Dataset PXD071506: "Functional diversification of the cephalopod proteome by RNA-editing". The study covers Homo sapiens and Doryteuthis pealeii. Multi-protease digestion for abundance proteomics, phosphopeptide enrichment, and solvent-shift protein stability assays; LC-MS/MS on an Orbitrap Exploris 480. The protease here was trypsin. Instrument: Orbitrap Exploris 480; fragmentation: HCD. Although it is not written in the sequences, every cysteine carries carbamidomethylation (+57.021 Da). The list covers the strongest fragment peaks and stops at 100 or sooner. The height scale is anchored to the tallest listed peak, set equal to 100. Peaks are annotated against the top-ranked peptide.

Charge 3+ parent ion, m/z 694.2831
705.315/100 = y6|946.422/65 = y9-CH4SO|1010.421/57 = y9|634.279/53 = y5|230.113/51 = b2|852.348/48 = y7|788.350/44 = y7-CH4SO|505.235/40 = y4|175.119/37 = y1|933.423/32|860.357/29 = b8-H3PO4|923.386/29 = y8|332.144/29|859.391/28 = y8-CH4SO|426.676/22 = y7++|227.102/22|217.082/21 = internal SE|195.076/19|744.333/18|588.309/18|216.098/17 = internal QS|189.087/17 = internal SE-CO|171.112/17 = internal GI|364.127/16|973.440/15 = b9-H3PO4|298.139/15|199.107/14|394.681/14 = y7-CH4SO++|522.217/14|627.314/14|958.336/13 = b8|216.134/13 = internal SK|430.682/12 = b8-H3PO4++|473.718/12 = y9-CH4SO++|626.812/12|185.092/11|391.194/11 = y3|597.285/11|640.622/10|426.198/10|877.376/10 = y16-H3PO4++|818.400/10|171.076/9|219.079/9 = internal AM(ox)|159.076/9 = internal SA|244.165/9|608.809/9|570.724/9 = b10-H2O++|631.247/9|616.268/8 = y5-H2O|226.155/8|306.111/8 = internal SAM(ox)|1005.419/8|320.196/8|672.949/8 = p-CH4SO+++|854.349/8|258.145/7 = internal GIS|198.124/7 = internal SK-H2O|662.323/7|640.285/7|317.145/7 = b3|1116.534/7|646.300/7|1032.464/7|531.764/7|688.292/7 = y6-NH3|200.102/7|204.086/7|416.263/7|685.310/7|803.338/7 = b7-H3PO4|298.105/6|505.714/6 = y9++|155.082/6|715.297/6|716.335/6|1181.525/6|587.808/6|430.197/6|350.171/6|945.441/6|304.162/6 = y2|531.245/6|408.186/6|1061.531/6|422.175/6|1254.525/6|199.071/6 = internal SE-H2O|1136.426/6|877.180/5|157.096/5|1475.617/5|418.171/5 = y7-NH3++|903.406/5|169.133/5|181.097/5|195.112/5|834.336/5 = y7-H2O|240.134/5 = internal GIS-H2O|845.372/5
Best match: TQSKS(ph)CEGISAM(ox)AENSER [strong, 90%] / TQS(ph)KSCEGISAM(ox)AENSER [very weak, 10%]
Too few site-determining ions to place the modification firmly.
Molecular formula: C76H130N25O37PS2
Calculated monoisotopic mass: 2079.8238 Da
Precursor error: +1.7 ppm
Intensity explained: 62%
Cleavages seen: 12 of 17
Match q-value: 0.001
Protein: Kinesin-like protein unc-104 (B6RJZ4)
Order taken from the database: T1-Q2, K4-G8